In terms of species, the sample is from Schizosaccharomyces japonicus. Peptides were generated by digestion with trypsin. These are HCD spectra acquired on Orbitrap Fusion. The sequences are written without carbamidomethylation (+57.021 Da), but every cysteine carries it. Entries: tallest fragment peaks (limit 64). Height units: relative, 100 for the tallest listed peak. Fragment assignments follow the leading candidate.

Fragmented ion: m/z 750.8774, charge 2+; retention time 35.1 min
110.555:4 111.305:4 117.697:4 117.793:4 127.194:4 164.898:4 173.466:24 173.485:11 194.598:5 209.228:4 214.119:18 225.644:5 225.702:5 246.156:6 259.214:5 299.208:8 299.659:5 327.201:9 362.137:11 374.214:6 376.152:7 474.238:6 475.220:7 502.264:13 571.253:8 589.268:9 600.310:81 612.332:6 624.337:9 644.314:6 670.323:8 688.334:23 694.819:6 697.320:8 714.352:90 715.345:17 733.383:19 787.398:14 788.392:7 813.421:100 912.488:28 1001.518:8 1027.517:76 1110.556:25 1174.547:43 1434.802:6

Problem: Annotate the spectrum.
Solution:
| m/z | ion |
|---|---|
| 214.119 | b3 |
| 246.156 | y2 |
| 299.208 | a4 |
| 327.201 | b4 |
| 362.137 | internal M(+15.99)DV |
| 374.214 | y3 |
| 376.152 | internal IM(+15.99)D |
| 474.238 | b5 |
| 475.220 | internal VIM(+15.99)D |
| 571.253 | b6-H2O |
| 589.268 | b6 |
| 600.310 | y5 |
| 624.337 | b7-CH4SO |
| 670.323 | b7-H2O |
| 688.334 | b7 |
| 697.320 | y6-NH3 |
| 714.352 | y6 |
| 787.398 | b8 |
| 813.421 | y7 |
| 912.488 | y8 |
| 1027.517 | y9 |
| 1110.556 | y10-CH4SO |
| 1174.547 | y10 |

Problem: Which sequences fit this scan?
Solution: GGVIM(+15.99)DVVNPEQAR, confident, 99%

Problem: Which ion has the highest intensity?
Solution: m/z 813.421 corresponds to y7, i.e. the last 7 residues (VNPEQAR), charge 1+.

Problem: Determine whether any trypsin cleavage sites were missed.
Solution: No, none.